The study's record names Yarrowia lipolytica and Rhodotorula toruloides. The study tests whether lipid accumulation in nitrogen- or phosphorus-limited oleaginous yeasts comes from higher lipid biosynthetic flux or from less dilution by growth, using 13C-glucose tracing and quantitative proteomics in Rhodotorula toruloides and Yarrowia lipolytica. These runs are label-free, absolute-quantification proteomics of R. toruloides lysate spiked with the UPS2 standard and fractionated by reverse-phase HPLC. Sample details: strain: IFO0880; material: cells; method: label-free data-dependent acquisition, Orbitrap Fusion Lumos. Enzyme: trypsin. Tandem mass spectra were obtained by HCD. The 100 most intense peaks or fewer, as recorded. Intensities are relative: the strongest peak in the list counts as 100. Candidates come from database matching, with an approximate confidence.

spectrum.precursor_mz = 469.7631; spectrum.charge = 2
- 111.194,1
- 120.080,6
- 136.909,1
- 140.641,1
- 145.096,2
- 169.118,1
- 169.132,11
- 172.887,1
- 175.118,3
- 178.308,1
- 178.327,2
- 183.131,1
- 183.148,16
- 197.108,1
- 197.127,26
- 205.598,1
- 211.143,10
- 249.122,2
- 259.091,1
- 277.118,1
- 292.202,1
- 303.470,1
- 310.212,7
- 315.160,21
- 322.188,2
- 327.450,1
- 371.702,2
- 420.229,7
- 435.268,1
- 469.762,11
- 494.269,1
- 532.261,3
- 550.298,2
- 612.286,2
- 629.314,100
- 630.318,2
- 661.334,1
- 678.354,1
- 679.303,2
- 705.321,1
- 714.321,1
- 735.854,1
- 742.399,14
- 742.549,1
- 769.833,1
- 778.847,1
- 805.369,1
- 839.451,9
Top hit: VPIPGWNR
Est. probability: 99%
Molecular formula: C44H67N13O10
Stretches of unproven order: G5-N7
Ions assigned: y1 at 175.118 | y4 at 532.261 | y5 at 629.314 | y5²⁺ at 315.160 | y6 at 742.399 | y6²⁺ at 371.702 | y7 at 839.451 | y7²⁺ at 420.229 | b2 at 197.127 | b3 at 310.212 | y5-NH3 at 612.286 | b3-H2O at 292.202 | a2 at 169.132 | precursor²⁺ at 469.762 | internal-PI-CO at 183.148 | internal-PI at 211.143 | y5 isotope at 630.318